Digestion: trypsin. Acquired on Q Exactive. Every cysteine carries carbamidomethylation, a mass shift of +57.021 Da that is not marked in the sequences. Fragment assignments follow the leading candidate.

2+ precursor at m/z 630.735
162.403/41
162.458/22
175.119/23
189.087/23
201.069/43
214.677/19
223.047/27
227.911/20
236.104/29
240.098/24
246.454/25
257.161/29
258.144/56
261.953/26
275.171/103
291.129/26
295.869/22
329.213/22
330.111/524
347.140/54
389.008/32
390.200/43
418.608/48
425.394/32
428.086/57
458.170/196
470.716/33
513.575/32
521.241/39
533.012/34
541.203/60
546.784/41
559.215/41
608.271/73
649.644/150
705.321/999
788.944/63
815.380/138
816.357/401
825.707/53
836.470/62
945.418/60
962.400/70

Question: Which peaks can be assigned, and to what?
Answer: 275.17: y2 | 390.20: y3 | 521.24: y4 | 608.27: y5 | 705.32: y6 | 428.09: b3 | 257.16: y2-18 | 258.14: y2-17 | 815.38: y7-18 | 816.36: y7-17 | 201.07: b2-98 | 330.11: b3-98 | 458.17: b4-98 | 559.22: int(PSMDQ)

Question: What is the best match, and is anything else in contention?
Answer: S(+79.97)MEQPSMDQK
How sure: 0.99

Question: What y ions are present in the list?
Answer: y2, y3, y4, y5 and y6.

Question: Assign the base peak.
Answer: You are looking at y6 at m/z 705.321, which corresponds to the last 6 residues (PSMDQK), charge 1+.

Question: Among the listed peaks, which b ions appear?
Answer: b3.

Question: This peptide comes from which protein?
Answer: Ankyrin repeat and sterile alpha motif domain-containing protein 1B isoform X1 (LOC113062556, A0A6P6LXR6, Carassius auratus), residues 1191 to 1200 (shared; other genes: 1).